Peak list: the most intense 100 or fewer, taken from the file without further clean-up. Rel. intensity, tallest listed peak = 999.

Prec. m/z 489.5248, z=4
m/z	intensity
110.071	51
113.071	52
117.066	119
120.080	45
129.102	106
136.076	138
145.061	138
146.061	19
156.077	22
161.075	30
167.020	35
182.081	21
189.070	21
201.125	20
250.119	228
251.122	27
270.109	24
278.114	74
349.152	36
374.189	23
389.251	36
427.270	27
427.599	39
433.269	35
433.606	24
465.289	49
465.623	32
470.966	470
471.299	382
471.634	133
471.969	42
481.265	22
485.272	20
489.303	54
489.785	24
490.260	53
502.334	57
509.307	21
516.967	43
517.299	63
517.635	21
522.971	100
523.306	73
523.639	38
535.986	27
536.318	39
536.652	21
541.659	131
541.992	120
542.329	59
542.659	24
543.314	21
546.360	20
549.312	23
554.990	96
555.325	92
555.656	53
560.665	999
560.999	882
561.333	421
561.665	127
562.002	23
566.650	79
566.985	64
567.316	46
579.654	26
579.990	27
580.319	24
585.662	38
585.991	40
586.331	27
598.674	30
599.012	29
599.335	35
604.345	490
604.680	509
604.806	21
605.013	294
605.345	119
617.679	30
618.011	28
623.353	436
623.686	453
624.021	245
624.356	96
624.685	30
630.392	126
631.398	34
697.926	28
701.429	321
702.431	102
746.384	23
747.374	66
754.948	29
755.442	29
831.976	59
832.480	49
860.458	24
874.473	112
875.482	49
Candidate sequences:
1. SGMGPDYRVLVHRARKL, confident, 99%
Mods: none
Error: +0.9 ppm
Share of listed intensity explained: 68%
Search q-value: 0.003
Protein's organism: Homo sapiens
Observed mass: 1954.070 Da
Order taken from the database: Y7-R8, V9-L17
Assignments:
  110.071 imm(H)
  117.066 a2
  136.076 imm(Y)
  145.061 b2
  161.075 int(GM-CO)
  189.070 int(GM)
  270.109 int(GPD)
  470.966 y11^3+
  471.299 y11^3+ M+1
  471.634 y11^3+ M+2
  471.969 y11^3+ M+3
  485.272 prec-NH3^4+
  509.307 y12^3+
  541.659 y13^3+
  541.992 y13^3+ M+1
  542.329 y13^3+ M+2
  542.659 y13^3+ M+3
  546.360 y9^2+
  560.665 y14^3+
  560.999 y14^3+ M+1
  561.333 y14^3+ M+2
  561.665 y14^3+ M+3
  604.345 y15^3+
  604.680 y15^3+ M+1
  605.013 y15^3+ M+2
  605.345 y15^3+ M+3
  623.353 y16^3+
  623.686 y16^3+ M+1
  624.021 y16^3+ M+2
  624.356 y16^3+ M+3
  754.948 y12-NH3^2+
  831.976 y14-NH3^2+
  832.480 y14-NH3^2+ M+1

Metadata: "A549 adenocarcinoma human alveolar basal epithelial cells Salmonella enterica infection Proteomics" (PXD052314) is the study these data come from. Organisms in this study: Escherichia coli and Homo sapiens. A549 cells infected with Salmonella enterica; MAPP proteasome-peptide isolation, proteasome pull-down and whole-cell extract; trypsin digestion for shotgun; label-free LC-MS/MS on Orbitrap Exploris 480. There was no protease digestion in this experiment. Peptides were fragmented with HCD and the spectra were recorded on Orbitrap Exploris 480.